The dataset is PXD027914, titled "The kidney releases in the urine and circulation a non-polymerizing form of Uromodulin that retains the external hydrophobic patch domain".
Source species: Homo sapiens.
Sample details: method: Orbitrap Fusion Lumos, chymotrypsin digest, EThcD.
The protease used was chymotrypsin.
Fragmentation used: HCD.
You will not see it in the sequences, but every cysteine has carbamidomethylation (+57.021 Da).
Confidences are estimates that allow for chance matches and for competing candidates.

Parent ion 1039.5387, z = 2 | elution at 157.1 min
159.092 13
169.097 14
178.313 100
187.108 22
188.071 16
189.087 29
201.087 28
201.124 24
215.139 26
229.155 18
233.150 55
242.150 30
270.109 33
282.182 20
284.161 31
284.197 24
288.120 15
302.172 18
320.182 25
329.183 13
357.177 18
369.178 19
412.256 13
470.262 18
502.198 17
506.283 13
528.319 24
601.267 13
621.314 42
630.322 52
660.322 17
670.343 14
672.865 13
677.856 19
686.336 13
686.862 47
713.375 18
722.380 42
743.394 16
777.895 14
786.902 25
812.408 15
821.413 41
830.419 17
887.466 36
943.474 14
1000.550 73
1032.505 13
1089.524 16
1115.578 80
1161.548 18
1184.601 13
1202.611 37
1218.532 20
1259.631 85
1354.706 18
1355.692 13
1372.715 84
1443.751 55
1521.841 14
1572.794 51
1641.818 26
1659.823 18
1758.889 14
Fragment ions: y2 +TL = 233.15, y3 +S = 320.18, y5 +SV = 506.28, b3 +GLI = 284.20, b4 +Q = 412.26, b8 = 887.47, b9 +L = 1000.55, b10 +D = 1115.58, b11 +S = 1202.61, b12 +G = 1259.63, b13 +L = 1372.72, b13(2+) = 686.86, b14 +A = 1443.75, b14(2+) = 722.38, b15 +E = 1572.79, b15(2+) = 786.90, b16 +S = 1659.82, b16(2+) = 830.42, b17 +V = 1758.89, y2-H2O = 215.14, y3-H2O = 302.17, b11-H2O = 1184.60, b12-H2O(2+) = 621.31, b13-H2O = 1354.71, b13-NH3 = 1355.69, b13-H2O(2+) = 677.86, b14-H2O(2+) = 713.38, b15-H2O(2+) = 777.90, b16-H2O = 1641.82, b16-H2O(2+) = 821.41, SV-H2O internal = 169.10, SV internal = 187.11, ST internal = 189.09, AE internal = 201.09, IQ internal = 242.15, AES-H2O internal = 270.11, AES internal = 288.12, IQS internal = 329.18
Hits:
1) GLIQSMKELDSGLAESVSTL (very high)
Theoretical neutral mass: 2077.0613 Da | Share of listed intensity explained: 68% | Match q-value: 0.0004 | Protein match: IST1 homolog (IST1, P53990) | Measured neutral mass: 2077.063 Da | Order not shown by the fragments: G1-I3, S5-E8, T19-L20